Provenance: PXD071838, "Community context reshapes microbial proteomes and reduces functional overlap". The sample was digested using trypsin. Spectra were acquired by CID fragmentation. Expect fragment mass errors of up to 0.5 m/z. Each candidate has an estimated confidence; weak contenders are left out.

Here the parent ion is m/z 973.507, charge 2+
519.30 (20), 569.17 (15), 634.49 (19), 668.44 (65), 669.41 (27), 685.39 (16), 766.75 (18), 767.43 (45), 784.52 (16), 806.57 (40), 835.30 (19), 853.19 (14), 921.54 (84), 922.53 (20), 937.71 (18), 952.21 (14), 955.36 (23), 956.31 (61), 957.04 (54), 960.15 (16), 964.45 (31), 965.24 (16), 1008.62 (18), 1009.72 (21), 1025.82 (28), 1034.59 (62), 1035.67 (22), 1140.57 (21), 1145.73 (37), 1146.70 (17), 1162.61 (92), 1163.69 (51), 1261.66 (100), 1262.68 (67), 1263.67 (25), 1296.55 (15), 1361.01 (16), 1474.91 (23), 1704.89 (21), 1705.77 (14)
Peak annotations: 1261.66 -> y12, 1162.61 -> y11, 921.54 -> y9, 1262.68 -> y12 isotope, 668.44 -> b6-NH3, 1034.59 -> y10, 1163.69 -> y11 isotope, 767.43 -> b7-NH3, 806.57 -> y8, 964.45 -> p-H2O++, 1025.82 -> b9, 669.41 -> b6-NH3 isotope, 1474.91 -> y14, 1035.67 -> y10 isotope, 1704.89 -> y16, 1140.57 -> b10, 519.30 -> y5, 922.53 -> y9 isotope, 634.49 -> y6, 1008.62 -> b9-NH3, 784.52 -> b7, 1361.01 -> y13, 685.39 -> b6, 569.17 -> b5-NH3, 1705.77 -> y16 isotope, 853.19 -> y16++
Leading candidate: QITENVVQLDTADSATIK, 0.99
Elemental formula: C82H140N22O32
Explained intensity: 73%
Bond coverage: 10 of 17
Order not shown by the fragments: Q1-I2, T3-E4, T11-A12, S14-K18